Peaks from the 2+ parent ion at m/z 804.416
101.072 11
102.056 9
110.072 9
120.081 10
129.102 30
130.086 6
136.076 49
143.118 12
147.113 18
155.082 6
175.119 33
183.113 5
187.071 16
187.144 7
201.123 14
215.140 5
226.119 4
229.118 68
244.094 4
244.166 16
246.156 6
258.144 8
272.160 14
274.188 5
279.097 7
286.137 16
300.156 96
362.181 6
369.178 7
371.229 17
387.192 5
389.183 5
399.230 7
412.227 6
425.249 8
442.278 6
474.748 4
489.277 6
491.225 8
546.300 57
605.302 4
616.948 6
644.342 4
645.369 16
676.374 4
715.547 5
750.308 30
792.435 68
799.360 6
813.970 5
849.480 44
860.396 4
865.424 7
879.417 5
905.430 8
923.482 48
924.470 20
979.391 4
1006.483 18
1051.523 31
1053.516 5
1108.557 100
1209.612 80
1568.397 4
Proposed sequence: IDAVTGQMFVGSQVR, high
Bonds covered: 12 of 14 | Precursor neutral mass: 1606.817 Da | Residues whose order the peaks leave open: I1-D2, S12-Q13
Identified fragments:
m/z 1108.557: y10
m/z 300.156: b3
m/z 1209.612: y11
m/z 229.118: b2
m/z 792.435: y7
m/z 546.300: y5
m/z 923.482: y8
m/z 175.119: y1
m/z 1051.523: y9
m/z 371.229: a4
m/z 187.071: DA internal
m/z 645.369: y6
m/z 201.123: a2
m/z 272.160: a3
m/z 101.072: imm. Q
m/z 120.081: imm. F
m/z 258.144: VTG internal
m/z 399.230: b4
m/z 489.277: y4
m/z 799.360: b8-17
m/z 274.188: y2
m/z 605.302: y11^2

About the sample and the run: Organism(s): Trypanosoma brucei. Sample conditions: material: cells; time: bloodstream form. The proteins underwent trypsin digestion. Spectrometer: Q Exactive. Peaks come from MaxQuant's processed lists, in which most multiply charged fragments are given as 1+.